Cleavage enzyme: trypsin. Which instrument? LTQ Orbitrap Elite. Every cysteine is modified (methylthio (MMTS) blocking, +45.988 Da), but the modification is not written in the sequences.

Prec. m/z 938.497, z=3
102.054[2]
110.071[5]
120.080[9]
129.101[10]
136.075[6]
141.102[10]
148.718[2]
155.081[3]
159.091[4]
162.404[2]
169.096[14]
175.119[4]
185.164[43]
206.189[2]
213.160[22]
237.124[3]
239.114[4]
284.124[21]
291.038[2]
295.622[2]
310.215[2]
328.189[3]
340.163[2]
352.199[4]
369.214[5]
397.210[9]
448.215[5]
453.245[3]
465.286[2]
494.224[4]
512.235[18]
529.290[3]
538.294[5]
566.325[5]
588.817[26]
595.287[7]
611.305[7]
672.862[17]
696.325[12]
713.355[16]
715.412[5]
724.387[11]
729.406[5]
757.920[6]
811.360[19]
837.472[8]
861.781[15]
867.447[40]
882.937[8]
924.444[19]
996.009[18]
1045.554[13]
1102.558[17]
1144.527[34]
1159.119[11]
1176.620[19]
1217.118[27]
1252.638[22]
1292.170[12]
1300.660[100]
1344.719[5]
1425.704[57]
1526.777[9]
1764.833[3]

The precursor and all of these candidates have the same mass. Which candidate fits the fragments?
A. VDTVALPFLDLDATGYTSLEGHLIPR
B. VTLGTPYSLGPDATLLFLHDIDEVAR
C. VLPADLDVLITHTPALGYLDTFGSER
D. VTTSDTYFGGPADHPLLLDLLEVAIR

Answer: C, VLPADLDVLITHTPALGYLDTFGSER. Matching b and y ions: 1 for A, 1 for B, 17 for C and 1 for D.

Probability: 98%
Interpreted peaks:
mz,ion
1425.704,y(13)
185.164,a(2)
1144.527,y(10)
1217.118,y(22)^2
213.160,b(2)
1252.638,y(23)^2
284.124,internal-PAD
811.360,y(7)
924.444,y(8)
512.235,internal-PADLD
996.009,y(18)^2
713.355,y(13)^2
169.096,internal-PA
1045.554,y(19)^2
1292.170,y(24)-18^2
696.325,y(6)
724.387,b(7)
141.102,internal-PA-28
120.080,imm. F
397.210,internal-LPAD
882.937,y(16)^2
611.305,internal-PADLDV
595.287,y(5)
136.075,imm. Y
448.215,y(4)
110.071,imm. H
239.114,internal-TH
352.199,internal-ITH
175.119,y(1)
328.189,internal-LDV
453.245,internal-ITHT
465.286,internal-LITH
340.163,internal-THT
102.054,imm. E
310.215,b(3)